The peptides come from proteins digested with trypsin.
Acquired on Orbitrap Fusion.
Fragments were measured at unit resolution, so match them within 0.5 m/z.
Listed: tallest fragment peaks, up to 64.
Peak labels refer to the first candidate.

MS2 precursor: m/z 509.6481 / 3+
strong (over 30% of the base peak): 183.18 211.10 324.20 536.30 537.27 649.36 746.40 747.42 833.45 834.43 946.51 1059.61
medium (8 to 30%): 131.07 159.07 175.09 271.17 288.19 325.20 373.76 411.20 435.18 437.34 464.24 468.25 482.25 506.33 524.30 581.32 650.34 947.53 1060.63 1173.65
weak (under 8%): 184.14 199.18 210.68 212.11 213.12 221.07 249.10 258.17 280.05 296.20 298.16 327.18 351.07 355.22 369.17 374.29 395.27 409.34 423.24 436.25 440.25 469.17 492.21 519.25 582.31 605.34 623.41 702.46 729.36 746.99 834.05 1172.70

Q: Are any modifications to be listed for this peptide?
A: None.

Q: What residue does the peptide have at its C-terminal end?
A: Arginine (R)

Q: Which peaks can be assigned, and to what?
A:
175.09	y1
288.19	y2
435.18	y3
536.30	y4
649.36	y5
746.40	y6
373.76	y6²⁺
833.45	y7
946.51	y8
1059.61	y9
1172.70	y10
159.07	b2
258.17	b3
355.22	b4
468.25	b5
581.32	b6
271.17	y2-NH3
519.25	y4-NH3
729.36	y6-NH3
131.07	a2
327.18	a4
436.25	y3 isotope
537.27	y4 isotope
582.31	b6 isotope
650.34	y5 isotope
947.53	y8 isotope
1060.63	y9 isotope

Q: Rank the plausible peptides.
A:
1. SAVPIIISPITFIR 99%